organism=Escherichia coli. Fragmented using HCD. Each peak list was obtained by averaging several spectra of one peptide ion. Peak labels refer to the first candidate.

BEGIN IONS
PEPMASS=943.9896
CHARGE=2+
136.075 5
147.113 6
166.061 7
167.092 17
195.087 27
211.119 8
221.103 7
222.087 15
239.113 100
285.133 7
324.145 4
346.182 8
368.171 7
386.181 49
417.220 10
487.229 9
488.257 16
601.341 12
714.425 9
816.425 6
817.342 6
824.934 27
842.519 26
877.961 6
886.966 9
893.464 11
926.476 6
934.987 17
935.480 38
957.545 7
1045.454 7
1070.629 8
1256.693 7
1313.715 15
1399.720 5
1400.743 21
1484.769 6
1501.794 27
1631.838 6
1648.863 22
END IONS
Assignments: b2+ (239.11), b3+ (386.18), precursor-NH3++ (935.48), y15+ (1501.79), y16++ (824.93), y8+ (842.52), y16+ (1648.86), y14+ (1400.74), precursor-H2O++ (934.99), y5+ (488.26), y13+ (1313.72), y6+ (601.34), y17++ (893.46), y4+ (417.22), b4+ (487.23), y7+ (714.43), y10+ (1070.63), a2+ (211.12), y3+ (346.18), y9+ (957.55), b10+ (1045.45), b2-H2O+ (221.10), b3-H2O+ (368.17), y12+ (1256.69), int(HF) (285.13), y15-NH3+ (1484.77), y16-NH3+ (1631.84), b8+ (817.34), b17++ (877.96), y16-NH3++ (816.43), b13+ (1399.72)
First choice: THFTSGGELDKLLAAGRN [secure, 99%]
Calculated monoisotopic mass: 1885.9646 Da; Explained intensity: 84%; Protein: Thiosulfate-binding protein (cysP, P16700); Location: 321-338; Taxon: Escherichia coli; Order not fixed by the main ion series: G7-E8, G16-R17